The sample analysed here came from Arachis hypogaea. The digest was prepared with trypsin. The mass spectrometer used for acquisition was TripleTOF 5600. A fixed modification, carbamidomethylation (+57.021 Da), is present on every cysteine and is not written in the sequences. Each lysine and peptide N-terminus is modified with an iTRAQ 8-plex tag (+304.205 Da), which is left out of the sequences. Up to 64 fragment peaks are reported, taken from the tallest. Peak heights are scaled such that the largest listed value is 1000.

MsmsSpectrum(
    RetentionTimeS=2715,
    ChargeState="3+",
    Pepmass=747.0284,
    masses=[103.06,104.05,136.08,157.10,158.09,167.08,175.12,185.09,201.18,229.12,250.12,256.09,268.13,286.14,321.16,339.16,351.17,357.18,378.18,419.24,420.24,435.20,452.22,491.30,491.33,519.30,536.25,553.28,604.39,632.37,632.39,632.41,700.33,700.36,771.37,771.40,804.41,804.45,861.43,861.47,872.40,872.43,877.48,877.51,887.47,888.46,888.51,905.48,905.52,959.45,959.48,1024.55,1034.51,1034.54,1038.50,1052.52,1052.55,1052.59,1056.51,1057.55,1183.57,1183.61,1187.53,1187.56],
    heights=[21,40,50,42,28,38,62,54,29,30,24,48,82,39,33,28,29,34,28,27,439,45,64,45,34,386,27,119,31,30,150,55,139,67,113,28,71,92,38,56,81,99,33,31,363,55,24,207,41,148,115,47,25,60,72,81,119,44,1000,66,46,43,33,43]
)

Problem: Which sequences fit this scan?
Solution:
* DVLDGTFMPSTAFTGGYR: 99%

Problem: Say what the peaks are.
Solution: y10 1056.51; b1 420.24; b2 519.30; b6-H2O 887.47; b6 905.48; b3 632.39; y9 959.45; y6 700.33; y5 553.28; b7 1052.55; y7 771.37; y8 872.43; b5 804.45; y5-H2O^2+ 268.13; y10-H2O 1038.50; y4 452.22; y1 175.12; b7-H2O 1034.54; imm. Y 136.08; y4-NH3 435.20; b8 1183.61; y11 1187.56; imm. M 104.05; int(LDG) 286.14; int(PSTA) 357.18; y2-NH3 321.16; a3 604.39; int(LD) 229.12; y1-NH3 158.09; y3-NH3 378.18; y5-NH3 536.25

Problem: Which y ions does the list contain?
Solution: y1, y4, y5, y6, y7, y8, y9, y10 and y11.

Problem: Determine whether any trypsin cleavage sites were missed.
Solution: The peptide contains none.